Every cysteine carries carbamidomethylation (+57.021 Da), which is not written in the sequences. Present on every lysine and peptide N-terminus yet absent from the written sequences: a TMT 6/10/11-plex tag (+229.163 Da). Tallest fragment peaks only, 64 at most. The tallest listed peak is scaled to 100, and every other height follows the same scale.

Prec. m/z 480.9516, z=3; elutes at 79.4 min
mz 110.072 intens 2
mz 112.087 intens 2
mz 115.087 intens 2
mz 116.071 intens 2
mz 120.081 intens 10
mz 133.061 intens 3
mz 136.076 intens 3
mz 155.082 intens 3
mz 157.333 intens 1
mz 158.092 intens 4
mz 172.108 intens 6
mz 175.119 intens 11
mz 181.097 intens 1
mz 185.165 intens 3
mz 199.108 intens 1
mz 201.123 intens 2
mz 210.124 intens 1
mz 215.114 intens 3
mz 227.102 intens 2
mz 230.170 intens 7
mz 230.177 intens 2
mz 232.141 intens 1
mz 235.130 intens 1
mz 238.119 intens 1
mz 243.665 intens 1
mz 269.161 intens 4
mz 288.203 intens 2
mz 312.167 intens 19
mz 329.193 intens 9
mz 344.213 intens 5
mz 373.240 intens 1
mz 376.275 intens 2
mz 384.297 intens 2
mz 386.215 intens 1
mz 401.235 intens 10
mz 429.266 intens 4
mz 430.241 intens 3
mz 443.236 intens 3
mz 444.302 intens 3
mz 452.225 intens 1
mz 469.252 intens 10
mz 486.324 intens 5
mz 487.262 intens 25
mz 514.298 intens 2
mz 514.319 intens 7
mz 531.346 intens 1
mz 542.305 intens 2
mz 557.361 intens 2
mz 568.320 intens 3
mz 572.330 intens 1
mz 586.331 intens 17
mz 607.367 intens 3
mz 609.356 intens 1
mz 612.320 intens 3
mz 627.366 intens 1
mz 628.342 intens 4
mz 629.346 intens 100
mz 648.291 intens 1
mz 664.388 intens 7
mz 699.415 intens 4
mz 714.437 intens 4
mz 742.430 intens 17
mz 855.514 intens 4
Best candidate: NGIDILVGTPGR
Confidence in the match: confident, 99%
Competing matches: none
Theoretical neutral mass: 1439.8299 Da; Share of listed intensity explained: 76%; Bond coverage: 11 of 11; Neutral mass: 1439.833 Da; Order not shown by the fragments: none
What each peak is: {"175.119": "y1 +R", "232.141": "y2 +G", "329.193": "y3 +P", "430.241": "y4 +T", "487.262": "y5 +G", "586.331": "y6 +V", "699.415": "y7 +L", "344.213": "b1 +N", "401.235": "b2 +G", "514.319": "b3 +I", "629.346": "b4 +D", "742.430": "b5 +I", "855.514": "b6 +L", "158.092": "y1-NH3", "215.114": "y2-NH3", "312.167": "y3-NH3", "469.252": "y5-H2O", "235.130": "y5-H2O^2+", "568.320": "y6-H2O", "612.320": "b4-NH3", "373.240": "a2", "486.324": "a3", "714.437": "a5", "155.082": "internal PG", "181.097": "internal TP-H2O", "199.108": "internal TP", "112.087": "imm R-NH3", "230.170": "whole tag"}

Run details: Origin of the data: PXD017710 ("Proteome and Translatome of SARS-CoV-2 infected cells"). Sample: Homo sapiens. Sample details: run type: fraction series; material: cells; fraction: 5. The peptides come from proteins digested with trypsin. Instrument: Q Exactive HF, HCD.